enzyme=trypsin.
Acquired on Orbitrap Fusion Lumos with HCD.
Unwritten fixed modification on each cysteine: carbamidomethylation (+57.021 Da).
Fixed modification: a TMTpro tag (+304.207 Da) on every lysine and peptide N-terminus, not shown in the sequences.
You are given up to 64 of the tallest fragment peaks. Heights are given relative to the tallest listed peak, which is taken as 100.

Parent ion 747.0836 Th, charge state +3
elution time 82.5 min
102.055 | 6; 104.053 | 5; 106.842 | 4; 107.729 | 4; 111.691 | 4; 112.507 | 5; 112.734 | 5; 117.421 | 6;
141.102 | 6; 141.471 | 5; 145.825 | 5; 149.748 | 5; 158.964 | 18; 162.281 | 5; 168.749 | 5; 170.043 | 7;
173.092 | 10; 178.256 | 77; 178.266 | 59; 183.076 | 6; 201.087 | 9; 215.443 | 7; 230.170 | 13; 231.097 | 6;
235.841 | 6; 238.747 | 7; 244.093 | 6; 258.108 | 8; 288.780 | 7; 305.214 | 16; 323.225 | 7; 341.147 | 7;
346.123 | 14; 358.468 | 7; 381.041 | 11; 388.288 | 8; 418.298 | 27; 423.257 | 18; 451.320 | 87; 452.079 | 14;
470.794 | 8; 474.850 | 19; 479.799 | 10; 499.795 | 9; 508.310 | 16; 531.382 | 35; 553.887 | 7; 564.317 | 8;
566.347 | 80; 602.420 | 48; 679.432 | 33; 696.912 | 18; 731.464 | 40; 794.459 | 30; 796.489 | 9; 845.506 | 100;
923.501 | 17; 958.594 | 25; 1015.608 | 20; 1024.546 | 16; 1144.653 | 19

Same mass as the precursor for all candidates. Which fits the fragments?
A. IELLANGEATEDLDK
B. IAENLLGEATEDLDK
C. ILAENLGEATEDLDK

C (ILAENLGEATEDLDK). b and y ion matches: 10 for A, 11 for B and 14 for C.

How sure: firm, 99%
Peak annotations: 102.055 [imm E], 173.092 [AT internal], 183.076 [AE-H2O internal], 201.087 [AE internal], 231.097 [TE internal], 244.093 [EN internal], 258.108 [GEA internal], 305.214 [cleaved tag], 346.123 [TED internal], 418.298 [b1], 451.320 [y1], 531.382 [b2], 566.347 [y2], 602.420 [b3], 679.432 [y3], 731.464 [b4], 794.459 [y4], 845.506 [b5], 923.501 [y5], 958.594 [b6], 1015.608 [b7], 1024.546 [y6], 1144.653 [b8]